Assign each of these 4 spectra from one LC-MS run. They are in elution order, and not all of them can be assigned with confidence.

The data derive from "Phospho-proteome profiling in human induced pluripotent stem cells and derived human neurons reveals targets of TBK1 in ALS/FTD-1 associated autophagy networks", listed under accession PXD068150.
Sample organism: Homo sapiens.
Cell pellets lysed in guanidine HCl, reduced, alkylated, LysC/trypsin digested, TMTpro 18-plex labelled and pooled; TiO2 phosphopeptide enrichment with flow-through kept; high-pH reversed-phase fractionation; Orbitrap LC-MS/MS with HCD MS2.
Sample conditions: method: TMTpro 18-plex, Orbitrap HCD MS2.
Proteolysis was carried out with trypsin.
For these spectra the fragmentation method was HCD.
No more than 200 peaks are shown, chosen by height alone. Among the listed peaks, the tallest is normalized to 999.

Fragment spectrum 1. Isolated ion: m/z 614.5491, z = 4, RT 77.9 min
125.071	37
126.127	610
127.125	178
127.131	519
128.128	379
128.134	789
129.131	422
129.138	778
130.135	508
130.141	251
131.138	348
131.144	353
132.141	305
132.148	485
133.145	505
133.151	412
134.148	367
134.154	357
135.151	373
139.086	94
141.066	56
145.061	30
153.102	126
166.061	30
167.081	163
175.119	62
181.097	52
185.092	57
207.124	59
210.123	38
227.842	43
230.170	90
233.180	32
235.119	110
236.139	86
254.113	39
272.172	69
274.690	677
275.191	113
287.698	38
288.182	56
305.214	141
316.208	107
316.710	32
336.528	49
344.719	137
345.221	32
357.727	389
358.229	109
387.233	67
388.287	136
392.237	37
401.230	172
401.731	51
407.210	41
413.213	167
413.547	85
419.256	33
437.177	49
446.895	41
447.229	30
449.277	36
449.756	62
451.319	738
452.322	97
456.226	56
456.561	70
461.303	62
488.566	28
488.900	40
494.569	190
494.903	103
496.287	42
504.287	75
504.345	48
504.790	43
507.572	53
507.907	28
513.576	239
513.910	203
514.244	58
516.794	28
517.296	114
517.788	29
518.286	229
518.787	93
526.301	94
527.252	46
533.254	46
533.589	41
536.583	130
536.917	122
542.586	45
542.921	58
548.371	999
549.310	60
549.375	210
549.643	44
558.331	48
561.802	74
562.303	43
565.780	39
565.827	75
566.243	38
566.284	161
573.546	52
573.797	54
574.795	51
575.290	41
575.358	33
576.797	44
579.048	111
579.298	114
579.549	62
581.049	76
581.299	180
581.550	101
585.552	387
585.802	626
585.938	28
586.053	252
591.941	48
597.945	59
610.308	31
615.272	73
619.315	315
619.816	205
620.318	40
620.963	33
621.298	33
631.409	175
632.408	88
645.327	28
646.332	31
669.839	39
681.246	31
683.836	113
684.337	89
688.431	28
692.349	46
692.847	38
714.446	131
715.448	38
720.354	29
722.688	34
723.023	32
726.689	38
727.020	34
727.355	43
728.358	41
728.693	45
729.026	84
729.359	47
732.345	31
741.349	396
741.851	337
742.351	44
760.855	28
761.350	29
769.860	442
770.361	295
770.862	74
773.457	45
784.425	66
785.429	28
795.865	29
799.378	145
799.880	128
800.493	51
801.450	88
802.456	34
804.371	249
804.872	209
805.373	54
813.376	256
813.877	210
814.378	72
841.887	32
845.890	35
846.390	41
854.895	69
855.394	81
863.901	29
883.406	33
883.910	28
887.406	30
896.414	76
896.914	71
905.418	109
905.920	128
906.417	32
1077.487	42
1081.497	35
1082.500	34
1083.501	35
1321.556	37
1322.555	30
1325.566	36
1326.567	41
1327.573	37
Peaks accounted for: 451.319: y1 +K(tmtpro), 548.371: y2 +P, 274.690: y2++, 419.256: b1 +(tmtpro)-N, 575.358: b2 +R, 288.182: b2++, 801.450: b4 +PE, 401.230: b4++, 449.756: b5++ +P, 518.286: b6++ +H, 561.802: b7++ +S, 619.315: b8++ +D, 413.213: b8+++, 683.836: b9++ +E, 456.226: b9+++, 741.349: b10++ +N(deam), 494.569: b10+++, 769.860: b11++ +G, 513.576: b11+++, 631.409: y3-H2O, 316.208: y3-H2O++, 558.331: b2-NH3, 784.425: b4-NH3, 610.308: b8-H2O++, 732.345: b10-H2O++, 760.855: b11-H2O++, 761.350: b11-NH3++, 804.371: b12-H3PO4++, 854.895: b13-H3PO4++, 905.418: b14-H3PO4++, 773.457: a4, 207.124: int PH-CO, 235.119: int PH, 437.177: int PHSD, 681.246: int PHSDEN(deam), 305.214: intact tag, 126.127: reporter ion, 127.125: reporter ion, 127.131: reporter ion, 128.128: reporter ion, 128.134: reporter ion, 129.131: reporter ion, 129.138: reporter ion, 130.135: reporter ion, 130.141: reporter ion, 131.138: reporter ion, 131.144: reporter ion, 132.141: reporter ion, 132.148: reporter ion, 133.145: reporter ion, 133.151: reporter ion, 134.148: reporter ion, 134.154: reporter ion, 135.151: reporter ion, 275.191: y2++ isotope, 316.710: y3-H2O++ isotope, 401.731: b4++ isotope, 413.547: b8+++ isotope, 452.322: y1 isotope, 456.561: b9+++ isotope, 494.903: b10+++ isotope, 513.910: b11+++ isotope, 514.244: b11+++ 2nd isotope, 518.787: b6++ isotope, 549.375: y2 isotope, 562.303: b7++ isotope, 619.816: b8++ isotope, 620.318: b8++ 2nd isotope, 632.408: y3-H2O isotope, 684.337: b9++ isotope, 741.851: b10++ isotope, 742.351: b10++ 2nd isotope, 770.361: b11++ isotope, 770.862: b11++ 2nd isotope, 785.429: b4-NH3 isotope, 802.456: b4 isotope, 804.872: b12-H3PO4++ isotope, 805.373: b12-H3PO4++ 2nd isotope, 855.394: b13-H3PO4++ isotope, 905.920: b14-H3PO4++ isotope, 906.417: b14-H3PO4++ 2nd isotope
What it could be: {"(tmtpro)-NRPEPHSDEN(deam)GS(ph)TTPK(tmtpro)": "75%", "other": "25%"}

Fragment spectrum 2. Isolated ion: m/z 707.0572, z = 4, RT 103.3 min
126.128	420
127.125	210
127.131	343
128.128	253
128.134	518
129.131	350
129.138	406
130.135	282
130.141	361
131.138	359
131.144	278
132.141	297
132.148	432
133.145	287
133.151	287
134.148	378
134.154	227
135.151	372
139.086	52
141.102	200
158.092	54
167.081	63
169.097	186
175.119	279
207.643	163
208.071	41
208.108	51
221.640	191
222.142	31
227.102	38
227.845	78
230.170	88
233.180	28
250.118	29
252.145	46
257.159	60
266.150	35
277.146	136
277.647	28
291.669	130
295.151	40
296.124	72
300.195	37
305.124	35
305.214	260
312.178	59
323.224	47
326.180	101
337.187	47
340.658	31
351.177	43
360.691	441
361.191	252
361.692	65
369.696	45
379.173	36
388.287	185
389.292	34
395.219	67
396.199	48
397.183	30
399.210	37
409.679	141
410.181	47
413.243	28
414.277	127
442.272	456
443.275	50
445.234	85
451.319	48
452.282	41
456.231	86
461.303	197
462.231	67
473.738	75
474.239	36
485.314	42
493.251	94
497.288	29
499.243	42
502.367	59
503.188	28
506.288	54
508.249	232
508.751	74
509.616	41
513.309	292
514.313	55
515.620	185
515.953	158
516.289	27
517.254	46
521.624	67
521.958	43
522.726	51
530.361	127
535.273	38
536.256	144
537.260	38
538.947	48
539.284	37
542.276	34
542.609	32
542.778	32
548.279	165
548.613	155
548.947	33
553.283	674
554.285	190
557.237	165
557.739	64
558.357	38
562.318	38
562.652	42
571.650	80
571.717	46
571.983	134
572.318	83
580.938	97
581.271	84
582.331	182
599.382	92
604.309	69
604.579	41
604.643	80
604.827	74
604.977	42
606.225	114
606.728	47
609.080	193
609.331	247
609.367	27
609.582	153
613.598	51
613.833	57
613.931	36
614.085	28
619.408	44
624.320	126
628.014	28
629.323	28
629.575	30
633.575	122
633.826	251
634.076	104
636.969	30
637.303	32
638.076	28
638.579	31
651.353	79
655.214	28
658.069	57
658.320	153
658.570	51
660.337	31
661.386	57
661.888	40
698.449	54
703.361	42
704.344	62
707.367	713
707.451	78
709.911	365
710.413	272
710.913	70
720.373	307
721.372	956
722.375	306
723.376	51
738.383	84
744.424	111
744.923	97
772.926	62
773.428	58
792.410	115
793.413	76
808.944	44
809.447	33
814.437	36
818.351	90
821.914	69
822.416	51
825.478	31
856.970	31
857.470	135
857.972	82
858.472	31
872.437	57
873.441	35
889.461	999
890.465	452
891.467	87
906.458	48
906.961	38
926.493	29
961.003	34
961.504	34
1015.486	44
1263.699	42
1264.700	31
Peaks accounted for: 175.119: y1 +R, 312.178: y2 +H, 399.210: y3 +S, 456.231: y4 +G, 553.283: y5 +P, 277.146: y5++, 624.320: y6 +A, 721.372: y7 +P, 792.410: y8 +A, 889.461: y9 +P, 445.234: y9++, 661.386: y10++ +K(tmtpro), 709.911: y11++ +P, 906.458: y14++ +PES(ph), 442.272: b1 +(tmtpro)-H, 221.640: b1++, 513.309: b2 +A, 257.159: b2++, 340.658: b3++ +S(ph), 158.092: y1-NH3, 295.151: y2-NH3, 535.273: y5-H2O, 536.256: y5-NH3, 703.361: y7-H2O, 704.344: y7-NH3, 872.437: y9-NH3, 744.424: y12-H3PO4++, 808.944: y13-H3PO4++, 857.470: y14-H3PO4++, 582.331: b3-H3PO4, 291.669: b3-H3PO4++, 571.717: b7-H3PO4++, 655.214: b8-H3PO4++, 414.277: a1, 485.314: a2, 141.102: int PA-CO, 169.097: int PA, 227.102: int PE, 266.150: int PAP, 337.187: int PAPA, 379.173: int PGSH, 502.367: int PK(tmtpro)-CO, 530.361: int PK(tmtpro), 698.449: int PK(tmtpro)PA, 305.214: intact tag, 126.128: reporter ion, 127.125: reporter ion, 127.131: reporter ion, 128.128: reporter ion, 128.134: reporter ion, 129.131: reporter ion, 129.138: reporter ion, 130.135: reporter ion, 130.141: reporter ion, 131.138: reporter ion, 131.144: reporter ion, 132.141: reporter ion, 132.148: reporter ion, 133.145: reporter ion, 133.151: reporter ion, 134.148: reporter ion, 134.154: reporter ion, 135.151: reporter ion, 222.142: b1++ isotope, 277.647: y5++ isotope, 443.275: b1 isotope, 514.313: b2 isotope, 537.260: y5-NH3 isotope, 554.285: y5 isotope, 661.888: y10++ isotope, 710.413: y11++ isotope, 710.913: y11++ 2nd isotope, 722.375: y7 isotope, 723.376: y7 2nd isotope, 744.923: y12-H3PO4++ isotope, 793.413: y8 isotope, 809.447: y13-H3PO4++ isotope, 857.972: y14-H3PO4++ isotope, 858.472: y14-H3PO4++ 2nd isotope, 873.441: y9-NH3 isotope, 890.465: y9 isotope, 891.467: y9 2nd isotope, 906.961: y14++ isotope
What it could be: {"(tmtpro)-HAS(ph)S(ph)S(ph)PES(ph)PK(tmtpro)PAPAPGSHR": "99%"}
Bonds covered: 15 of 18
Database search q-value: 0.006

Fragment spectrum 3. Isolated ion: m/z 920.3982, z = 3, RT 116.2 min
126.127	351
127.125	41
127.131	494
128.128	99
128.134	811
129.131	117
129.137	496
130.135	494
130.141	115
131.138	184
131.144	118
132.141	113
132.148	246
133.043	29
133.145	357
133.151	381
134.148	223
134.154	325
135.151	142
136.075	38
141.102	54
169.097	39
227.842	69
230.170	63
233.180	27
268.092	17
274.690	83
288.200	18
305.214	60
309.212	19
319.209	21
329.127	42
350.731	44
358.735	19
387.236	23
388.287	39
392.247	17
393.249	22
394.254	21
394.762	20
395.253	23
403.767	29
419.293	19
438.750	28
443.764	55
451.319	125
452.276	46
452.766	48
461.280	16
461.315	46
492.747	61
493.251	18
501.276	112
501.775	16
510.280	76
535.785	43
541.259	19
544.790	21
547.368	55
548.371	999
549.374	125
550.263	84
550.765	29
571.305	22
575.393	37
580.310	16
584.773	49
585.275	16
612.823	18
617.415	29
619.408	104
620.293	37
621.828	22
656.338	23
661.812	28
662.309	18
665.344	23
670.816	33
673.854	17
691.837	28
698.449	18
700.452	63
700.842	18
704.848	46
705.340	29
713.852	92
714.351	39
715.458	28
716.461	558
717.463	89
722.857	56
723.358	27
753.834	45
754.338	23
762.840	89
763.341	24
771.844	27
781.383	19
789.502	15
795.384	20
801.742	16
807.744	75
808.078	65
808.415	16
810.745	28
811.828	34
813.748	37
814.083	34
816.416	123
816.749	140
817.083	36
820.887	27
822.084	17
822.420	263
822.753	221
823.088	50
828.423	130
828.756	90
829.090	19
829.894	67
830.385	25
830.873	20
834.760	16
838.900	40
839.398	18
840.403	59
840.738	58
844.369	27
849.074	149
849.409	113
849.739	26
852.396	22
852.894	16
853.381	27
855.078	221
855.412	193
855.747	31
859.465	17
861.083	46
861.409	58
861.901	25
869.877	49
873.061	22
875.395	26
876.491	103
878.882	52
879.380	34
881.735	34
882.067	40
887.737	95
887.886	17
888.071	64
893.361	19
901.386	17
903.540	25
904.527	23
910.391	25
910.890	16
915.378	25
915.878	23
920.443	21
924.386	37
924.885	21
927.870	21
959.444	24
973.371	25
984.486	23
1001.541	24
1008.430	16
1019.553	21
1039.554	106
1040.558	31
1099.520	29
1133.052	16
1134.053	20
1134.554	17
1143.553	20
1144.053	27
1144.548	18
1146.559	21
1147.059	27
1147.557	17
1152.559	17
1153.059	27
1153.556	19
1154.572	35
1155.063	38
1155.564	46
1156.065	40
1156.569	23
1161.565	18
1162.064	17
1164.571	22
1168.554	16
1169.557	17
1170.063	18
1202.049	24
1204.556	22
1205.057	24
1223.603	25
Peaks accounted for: 451.319: y1 +K(tmtpro), 548.371: y2 +P, 274.690: y2++, 619.408: y3 +A, 716.461: y4 +P, 358.735: y4++, 876.491: y5 +C(cam), 438.750: y5++, 1039.554: y6 +Y, 1154.572: y7 +D, 461.315: b1 +(tmtpro)-R, 617.415: b2 +R, 309.212: b2++, 984.486: b5 +T(ph)AD, 492.747: b5++, 1099.520: b6 +D, 550.263: b6++, 698.449: y4-H2O, 859.465: y5-NH3, 1223.603: y8-H3PO4, 700.452: b3-H3PO4, 350.731: b3-H3PO4++, 443.764: b5-H3PO4++, 1001.541: b6-H3PO4, 501.276: b6-H3PO4++, 541.259: b6-H2O++, 584.773: b7-H3PO4++, 620.293: b8-H3PO4++, 670.816: b9-H3PO4++, 811.828: b11-H3PO4++, 893.361: b12-H3PO4++, 973.371: b13-H3PO4++, 887.737: p-H3PO4+++, 141.102: int PA-CO, 169.097: int PA, 329.127: int C(cam)PA, 133.043: imm C(cam), 136.075: imm Y, 305.214: intact tag, 126.127: reporter ion, 127.125: reporter ion, 127.131: reporter ion, 128.128: reporter ion, 128.134: reporter ion, 129.131: reporter ion, 129.137: reporter ion, 130.135: reporter ion, 130.141: reporter ion, 131.138: reporter ion, 131.144: reporter ion, 132.141: reporter ion, 132.148: reporter ion, 133.145: reporter ion, 133.151: reporter ion, 134.148: reporter ion, 134.154: reporter ion, 135.151: reporter ion, 493.251: b5++ isotope, 501.775: b6-H3PO4++ isotope, 549.374: y2 isotope, 550.765: b6++ isotope, 585.275: b7-H3PO4++ isotope, 717.463: y4 isotope, 888.071: p-H3PO4+++ isotope, 1040.558: y6 isotope
What it could be: {"(tmtpro)-RRT(ph)ADDS(ph)ATS(ph)DYC(cam)PAPK(tmtpro)": "95%"}
Bonds covered: 11 of 16

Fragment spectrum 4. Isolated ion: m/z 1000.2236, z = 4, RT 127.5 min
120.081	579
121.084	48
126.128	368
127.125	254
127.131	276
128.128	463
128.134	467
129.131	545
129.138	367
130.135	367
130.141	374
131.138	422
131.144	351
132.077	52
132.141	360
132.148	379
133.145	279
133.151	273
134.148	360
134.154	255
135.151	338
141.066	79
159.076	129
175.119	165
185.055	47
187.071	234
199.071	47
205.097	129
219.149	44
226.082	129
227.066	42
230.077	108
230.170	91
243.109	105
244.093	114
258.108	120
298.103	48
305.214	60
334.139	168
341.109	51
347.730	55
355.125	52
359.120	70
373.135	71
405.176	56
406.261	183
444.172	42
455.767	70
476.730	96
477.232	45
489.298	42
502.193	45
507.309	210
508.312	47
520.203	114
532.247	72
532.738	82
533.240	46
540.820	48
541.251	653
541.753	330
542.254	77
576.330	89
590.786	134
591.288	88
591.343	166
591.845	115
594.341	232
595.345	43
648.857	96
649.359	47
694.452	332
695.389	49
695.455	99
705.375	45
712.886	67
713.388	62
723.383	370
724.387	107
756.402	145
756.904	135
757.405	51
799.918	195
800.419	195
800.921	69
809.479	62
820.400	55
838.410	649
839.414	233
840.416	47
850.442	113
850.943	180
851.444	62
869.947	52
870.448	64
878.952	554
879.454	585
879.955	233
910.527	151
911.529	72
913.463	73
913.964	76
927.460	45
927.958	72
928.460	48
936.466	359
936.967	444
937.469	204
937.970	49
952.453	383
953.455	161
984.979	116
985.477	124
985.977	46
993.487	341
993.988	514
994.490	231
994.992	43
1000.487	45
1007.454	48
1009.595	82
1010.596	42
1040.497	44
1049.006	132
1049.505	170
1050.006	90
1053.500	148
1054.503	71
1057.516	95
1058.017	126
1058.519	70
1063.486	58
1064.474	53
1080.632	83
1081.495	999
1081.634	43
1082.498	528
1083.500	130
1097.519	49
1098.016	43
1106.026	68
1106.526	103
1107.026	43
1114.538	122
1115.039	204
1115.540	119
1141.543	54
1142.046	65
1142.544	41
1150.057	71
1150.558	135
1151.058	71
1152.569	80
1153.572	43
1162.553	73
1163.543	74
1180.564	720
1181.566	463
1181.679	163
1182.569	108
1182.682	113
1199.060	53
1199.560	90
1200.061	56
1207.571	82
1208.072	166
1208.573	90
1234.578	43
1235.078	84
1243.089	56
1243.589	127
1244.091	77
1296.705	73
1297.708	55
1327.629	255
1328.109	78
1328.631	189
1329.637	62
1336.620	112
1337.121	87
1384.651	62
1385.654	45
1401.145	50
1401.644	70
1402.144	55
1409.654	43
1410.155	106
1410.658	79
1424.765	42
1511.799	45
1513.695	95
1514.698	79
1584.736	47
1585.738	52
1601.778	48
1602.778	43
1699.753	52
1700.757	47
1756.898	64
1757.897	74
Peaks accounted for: 175.119: y1 +R, 694.452: y3 +SK(tmtpro), 347.730: y3++, 809.479: y4 +D, 910.527: y5 +T, 455.767: y5++, 1009.595: y6 +V, 1080.632: y7 +A, 540.820: y7++, 1181.679: y8 +T, 591.343: y8++, 1296.705: y9 +D, 648.857: y9++, 1424.765: y10 +Q, 712.886: y10++, 1511.799: y11 +S, 756.402: y11++, 799.918: y12++ +S, 850.442: y13++ +T, 1756.898: y14 +G, 878.952: y14++, 936.466: y15++ +N(deam), 993.487: y16++ +N, 1057.516: y17++ +Q, 1114.538: y18++ +N, 1150.057: y19++ +A, 1207.571: y20++ +D, 1243.089: y21++ +A, 1409.654: y24++ +FGE, 406.261: b1 +(tmtpro)-T, 507.309: b2 +T, 594.341: b3 +S, 723.383: b4 +E, 838.410: b5 +D, 952.453: b6 +N, 1081.495: b7 +E, 1180.564: b8 +V, 1327.629: b9 +F, 1384.651: b10 +G, 1513.695: b11 +E, 1584.736: b12 +A, 1699.753: b13 +D, 869.947: y14-H2O++, 927.460: y15-H2O++, 927.958: y15-NH3++, 984.979: y16-NH3++, 1049.006: y17-NH3++, 1106.026: y18-NH3++, 1141.543: y19-NH3++, 1199.060: y20-NH3++, 1234.578: y21-NH3++, 1401.145: y24-NH3++, 489.298: b2-H2O, 576.330: b3-H2O, 705.375: b4-H2O, 820.400: b5-H2O, 1063.486: b7-H2O, 1064.474: b7-NH3, 1162.553: b8-H2O, 1163.543: b8-NH3, 695.389: a4, 1053.500: a7, 1152.569: a8, 141.066: int GT-H2O, 159.076: int GT, 187.071: int GE, 205.097: int FG, 226.082: int NE-H2O, 230.077: int DN, 243.109: int NQ, 244.093: int NE, 258.108: int GEA, 334.139: int FGE, 341.109: int EDN-H2O, 359.120: int EDN, 373.135: int GEAD, 405.176: int FGEA, 120.081: imm F, 305.214: intact tag, 126.128: reporter ion, 127.125: reporter ion, 127.131: reporter ion, 128.128: reporter ion, 128.134: reporter ion, 129.131: reporter ion, 129.138: reporter ion, 130.135: reporter ion, 130.141: reporter ion, 131.138: reporter ion, 131.144: reporter ion, 132.141: reporter ion, 132.148: reporter ion, 133.145: reporter ion, 133.151: reporter ion, 134.148: reporter ion, 134.154: reporter ion, 135.151: reporter ion, 121.084: imm F isotope, 508.312: b2 isotope, 591.845: y8++ isotope, 595.345: b3 isotope, 649.359: y9++ isotope, 695.455: y3 isotope, 713.388: y10++ isotope, 724.387: b4 isotope, 756.904: y11++ isotope, 757.405: y11++ 2nd isotope, 800.419: y12++ isotope, 800.921: y12++ 2nd isotope, 839.414: b5 isotope, 840.416: b5 2nd isotope, 850.943: y13++ isotope, 851.444: y13++ 2nd isotope, 870.448: y14-H2O++ isotope, 879.454: y14++ isotope, 879.955: y14++ 2nd isotope, 911.529: y5 isotope, 928.460: y15-NH3++ isotope, 936.967: y15++ isotope, 937.469: y15++ 2nd isotope, 937.970: y15++ 3rd isotope, 953.455: b6 isotope, 985.477: y16-NH3++ isotope, 985.977: y16-NH3++ 2nd isotope, 993.988: y16++ isotope, 994.490: y16++ 2nd isotope, 994.992: y16++ 3rd isotope, 1010.596: y6 isotope, 1049.505: y17-NH3++ isotope, 1050.006: y17-NH3++ 2nd isotope, 1054.503: a7 isotope, 1058.017: y17++ isotope, 1058.519: y17++ 2nd isotope, 1081.634: y7 isotope, 1082.498: b7 isotope, 1083.500: b7 2nd isotope, 1106.526: y18-NH3++ isotope, 1107.026: y18-NH3++ 2nd isotope, 1115.039: y18++ isotope, 1115.540: y18++ 2nd isotope, 1142.046: y19-NH3++ isotope, 1142.544: y19-NH3++ 2nd isotope, 1150.558: y19++ isotope, 1151.058: y19++ 2nd isotope, 1153.572: a8 isotope, 1181.566: b8 isotope, 1182.569: b8 2nd isotope, 1182.682: y8 isotope, 1199.560: y20-NH3++ isotope, 1200.061: y20-NH3++ 2nd isotope, 1208.072: y20++ isotope, 1208.573: y20++ 2nd isotope, 1235.078: y21-NH3++ isotope, 1243.589: y21++ isotope, 1244.091: y21++ 2nd isotope, 1297.708: y9 isotope, 1328.631: b9 isotope, 1329.637: b9 2nd isotope, 1385.654: b10 isotope, 1401.644: y24-NH3++ isotope, 1402.144: y24-NH3++ 2nd isotope, 1410.155: y24++ isotope, 1410.658: y24++ 2nd isotope, 1514.698: b11 isotope, 1585.738: b12 isotope, 1700.757: b13 isotope, 1757.897: y14 isotope
What it could be: {"(tmtpro)-TTSEDNEVFGEADANQNN(deam)GTSSQDTAVTDSK(tmtpro)R": "98%"}
Bonds covered: 30 of 31
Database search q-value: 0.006